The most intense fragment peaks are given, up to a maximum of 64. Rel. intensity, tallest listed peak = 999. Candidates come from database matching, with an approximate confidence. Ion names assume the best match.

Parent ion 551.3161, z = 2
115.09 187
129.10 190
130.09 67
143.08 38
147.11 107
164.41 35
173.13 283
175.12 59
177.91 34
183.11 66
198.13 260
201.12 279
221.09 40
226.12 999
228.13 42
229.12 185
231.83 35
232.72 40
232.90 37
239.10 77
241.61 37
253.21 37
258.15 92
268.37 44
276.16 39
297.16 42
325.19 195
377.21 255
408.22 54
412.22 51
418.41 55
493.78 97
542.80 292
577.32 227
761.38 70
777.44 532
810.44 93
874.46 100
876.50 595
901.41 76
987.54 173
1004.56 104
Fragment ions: 147.11: y1 +K | 276.16: y2 +E | 377.21: y3 +T | 577.32: y5 +SI | 777.44: y7 +SI | 876.50: y8 +V | 1004.56: y9 +Q | 226.12: b2 +PQ | 325.19: b3 +V | 412.22: b4 +S | 129.10: y1-18 | 130.09: y1-17 | 258.15: y2-18 | 987.54: y9-17 | 493.78: y9-18^2 | 198.13: a2 | 542.80: precursor-17^2 | 173.13: internal SI-28 | 183.11: internal SI-18 | 201.12: internal SI | 228.13: internal QV
Potential peptides:
1) PQVSISITEK - 0.99
PTMs: none | Error: +9.0 ppm | Share of listed intensity explained: 78% | Backbone bonds with an ion: 8 of 9 | Protein match: AP-5 complex subunit mu-1 (AP5M1, Q9H0R1) | Position in protein: 207-216 | Organism: Homo sapiens | Precursor neutral mass: 1100.618 Da | Order not shown by the fragments: S6-I7

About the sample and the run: The sample originates from Homo sapiens. The peptides come from proteins digested with trypsin. Fragmentation: HCD.